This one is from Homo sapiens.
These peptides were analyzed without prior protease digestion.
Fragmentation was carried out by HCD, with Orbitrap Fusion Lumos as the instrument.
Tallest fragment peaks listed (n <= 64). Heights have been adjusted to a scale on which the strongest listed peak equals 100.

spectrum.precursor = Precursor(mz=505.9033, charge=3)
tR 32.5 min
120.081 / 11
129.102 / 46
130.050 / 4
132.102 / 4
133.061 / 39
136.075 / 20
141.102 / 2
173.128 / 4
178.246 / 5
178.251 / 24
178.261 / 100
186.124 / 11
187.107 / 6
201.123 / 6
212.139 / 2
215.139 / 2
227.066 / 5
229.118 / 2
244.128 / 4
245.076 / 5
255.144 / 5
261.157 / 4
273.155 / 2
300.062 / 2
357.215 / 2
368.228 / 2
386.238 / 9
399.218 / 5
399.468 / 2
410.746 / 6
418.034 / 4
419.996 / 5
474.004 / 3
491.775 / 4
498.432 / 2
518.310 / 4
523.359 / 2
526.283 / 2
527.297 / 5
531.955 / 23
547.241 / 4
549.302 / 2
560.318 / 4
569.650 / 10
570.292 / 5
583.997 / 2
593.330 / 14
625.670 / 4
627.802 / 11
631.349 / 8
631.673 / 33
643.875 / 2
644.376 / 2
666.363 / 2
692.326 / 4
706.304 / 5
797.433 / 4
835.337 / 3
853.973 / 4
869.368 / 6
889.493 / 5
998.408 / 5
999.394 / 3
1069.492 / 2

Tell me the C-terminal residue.
Asparagine, N.

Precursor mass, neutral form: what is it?
1514.688 Da [(m/z − 1.00728) × 3].

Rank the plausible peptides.
1. GKSIYGEKFEDEN (confidence 99%)

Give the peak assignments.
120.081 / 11 [imm. F]
129.102 / 46 [unknown]
130.050 / 4 [unknown]
132.102 / 4 [unknown]
133.061 / 39 [y1]
136.075 / 20 [imm. Y]
141.102 / 2 [unknown]
173.128 / 4 [unknown]
178.246 / 5 [unknown]
178.251 / 24 [unknown]
178.261 / 100 [unknown]
186.124 / 11 [b2]
187.107 / 6 [unknown]
201.123 / 6 [unknown]
212.139 / 2 [unknown]
215.139 / 2 [unknown]
227.066 / 5 [unknown]
229.118 / 2 [unknown]
244.128 / 4 [unknown]
245.076 / 5 [y2-NH3]
255.144 / 5 [b3-H2O]
261.157 / 4 [unknown]
273.155 / 2 [b3]
300.062 / 2 [unknown]
357.215 / 2 [unknown]
368.228 / 2 [b4-H2O]
386.238 / 9 [b4]
399.218 / 5 [unknown]
399.468 / 2 [unknown]
410.746 / 6 [unknown]
418.034 / 4 [unknown]
419.996 / 5 [unknown]
474.004 / 3 [unknown]
491.775 / 4 [unknown]
498.432 / 2 [unknown]
518.310 / 4 [unknown]
523.359 / 2 [unknown]
526.283 / 2 [unknown]
527.297 / 5 [unknown]
531.955 / 23 [unknown]
547.241 / 4 [unknown]
549.302 / 2 [b5]
560.318 / 4 [unknown]
569.650 / 10 [unknown]
570.292 / 5 [b10^2]
583.997 / 2 [unknown]
593.330 / 14 [unknown]
625.670 / 4 [unknown]
627.802 / 11 [b11^2]
631.349 / 8 [unknown]
631.673 / 33 [unknown]
643.875 / 2 [unknown]
644.376 / 2 [unknown]
666.363 / 2 [unknown]
692.326 / 4 [b12^2]
706.304 / 5 [unknown]
797.433 / 4 [unknown]
835.337 / 3 [unknown]
853.973 / 4 [unknown]
869.368 / 6 [unknown]
889.493 / 5 [unknown]
998.408 / 5 [unknown]
999.394 / 3 [unknown]
1069.492 / 2 [unknown]

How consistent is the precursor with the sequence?
Computed m/z 505.9036, giving -0.5 ppm error.

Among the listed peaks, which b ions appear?
b2, b3, b4, b5, b10, b11 and b12.